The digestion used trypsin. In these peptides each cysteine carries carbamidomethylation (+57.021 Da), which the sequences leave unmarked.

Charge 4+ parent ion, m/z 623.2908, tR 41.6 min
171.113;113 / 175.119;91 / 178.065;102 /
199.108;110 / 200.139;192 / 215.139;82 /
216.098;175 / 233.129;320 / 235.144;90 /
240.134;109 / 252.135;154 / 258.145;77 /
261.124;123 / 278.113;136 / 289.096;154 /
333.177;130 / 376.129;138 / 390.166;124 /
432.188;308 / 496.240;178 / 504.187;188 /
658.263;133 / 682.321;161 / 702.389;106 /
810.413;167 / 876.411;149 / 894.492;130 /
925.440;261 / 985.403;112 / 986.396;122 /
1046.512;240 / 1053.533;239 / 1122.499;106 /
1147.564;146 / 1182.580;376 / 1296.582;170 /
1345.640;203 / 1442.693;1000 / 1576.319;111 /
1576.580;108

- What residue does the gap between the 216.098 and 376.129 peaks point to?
  The gap is 160.031, which matches cysteine (C) with carbamidomethylation, residue mass 160.031.

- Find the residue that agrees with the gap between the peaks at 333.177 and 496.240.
  The peaks are 163.063 apart, matching tyrosine (Y) with residue mass 163.063.

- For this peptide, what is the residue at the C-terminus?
  That is lysine (K).

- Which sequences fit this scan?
  TNCQPGYNIPYEKDKWYGEK
Confidence: 99%

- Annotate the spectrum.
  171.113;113 [n/a] / 175.119;91 [n/a] / 178.065;102 [n/a] /
199.108;110 [n/a] / 200.139;192 [n/a] / 215.139;82 [n/a] /
216.098;175 [b2] / 233.129;320 [PY-28 internal] / 235.144;90 [n/a] /
240.134;109 [n/a] / 252.135;154 [n/a] / 258.145;77 [y2-18] /
261.124;123 [PY internal] / 278.113;136 [YN internal] / 289.096;154 [CQ internal] /
333.177;130 [y3] / 376.129;138 [b3] / 390.166;124 [PYE internal] /
432.188;308 [PGYN internal] / 496.240;178 [y4] / 504.187;188 [b4] /
658.263;133 [b6] / 682.321;161 [y5] / 702.389;106 [n/a] /
810.413;167 [y6] / 876.411;149 [n/a] / 894.492;130 [n/a] /
925.440;261 [y7] / 985.403;112 [n/a] / 986.396;122 [n/a] /
1046.512;240 [n/a] / 1053.533;239 [y8] / 1122.499;106 [n/a] /
1147.564;146 [n/a] / 1182.580;376 [y9] / 1296.582;170 [n/a] /
1345.640;203 [y10] / 1442.693;1000 [y11] / 1576.319;111 [n/a] /
1576.580;108 [n/a]

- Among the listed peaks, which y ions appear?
  y3, y4, y5, y6, y7, y8, y9, y10 and y11.